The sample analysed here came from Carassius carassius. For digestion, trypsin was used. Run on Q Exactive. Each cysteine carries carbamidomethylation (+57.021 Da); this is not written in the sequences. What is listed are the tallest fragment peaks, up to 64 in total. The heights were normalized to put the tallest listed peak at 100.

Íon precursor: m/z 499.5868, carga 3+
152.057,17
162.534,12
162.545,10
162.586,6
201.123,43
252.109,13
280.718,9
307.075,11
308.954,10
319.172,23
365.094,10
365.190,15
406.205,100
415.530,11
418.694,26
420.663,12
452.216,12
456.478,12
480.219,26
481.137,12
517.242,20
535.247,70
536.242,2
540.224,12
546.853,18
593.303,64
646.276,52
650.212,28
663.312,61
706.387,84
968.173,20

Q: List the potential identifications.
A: DLNHLLQQESGSR (prob. 0.99)

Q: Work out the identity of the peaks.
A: [(201.123, "a2"), (252.109, "NH internal"), (319.172, "y3"), (365.190, "LNH internal"), (406.205, "y4"), (480.219, "b4"), (535.247, "y5"), (593.303, "b5"), (646.276, "y6-NH3"), (706.387, "b6")]

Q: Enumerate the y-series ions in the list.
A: y3, y4 and y5.

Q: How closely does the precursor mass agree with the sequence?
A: With a calculated m/z of 499.5866, the error comes to +0.4 ppm.